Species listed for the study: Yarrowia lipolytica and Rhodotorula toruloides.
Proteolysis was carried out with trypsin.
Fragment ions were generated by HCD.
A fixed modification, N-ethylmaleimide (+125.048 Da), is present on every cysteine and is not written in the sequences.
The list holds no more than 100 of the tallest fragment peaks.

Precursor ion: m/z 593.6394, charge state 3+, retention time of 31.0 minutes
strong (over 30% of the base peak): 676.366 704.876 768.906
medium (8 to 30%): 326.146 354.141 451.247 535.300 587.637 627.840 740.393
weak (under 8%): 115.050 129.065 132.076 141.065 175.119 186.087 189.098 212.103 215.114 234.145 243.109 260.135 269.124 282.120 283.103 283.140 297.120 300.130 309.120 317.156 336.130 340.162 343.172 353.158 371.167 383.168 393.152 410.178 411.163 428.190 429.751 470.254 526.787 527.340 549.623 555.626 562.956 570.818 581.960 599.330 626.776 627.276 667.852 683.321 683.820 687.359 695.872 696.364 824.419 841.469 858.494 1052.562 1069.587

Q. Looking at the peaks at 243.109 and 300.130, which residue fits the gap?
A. The observed gap, 57.021, agrees with the residue mass of glycine (G), 57.021.

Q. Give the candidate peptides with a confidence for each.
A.
1) GGQGAGPGGAPNPYAPVRR 99%

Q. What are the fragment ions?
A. b2 = 115.050; int GA = 129.065; y1 = 175.119; int GQ = 186.087; int PN = 212.103; a3 = 215.114; b3 = 243.109; int GPGG = 269.124; b4-H2O = 282.120; b4-NH3 = 283.103; int APN = 283.140; b4 = 300.130; int GAPN = 340.162; a5 = 343.172; b5-H2O = 353.158; b5-NH3 = 354.141; b5 = 371.167; b6-H2O = 410.178; b6-NH3 = 411.163; b6 = 428.190; y7^2 = 429.751; y9-NH3^2 = 526.787; y4 = 527.340; y9^2 = 535.300; y17^3 = 555.626; y10^2 = 570.818; precursor-H2O^3 = 587.637; y11^2 = 599.330; y12^2 = 627.840; y13-NH3^2 = 667.852; y13^2 = 676.366; y14-NH3^2 = 696.364; y14^2 = 704.876; y15^2 = 740.393; y16^2 = 768.906; y17-NH3^2 = 824.419; y7-NH3 = 841.469; y7 = 858.494; y9-NH3 = 1052.562; y9 = 1069.587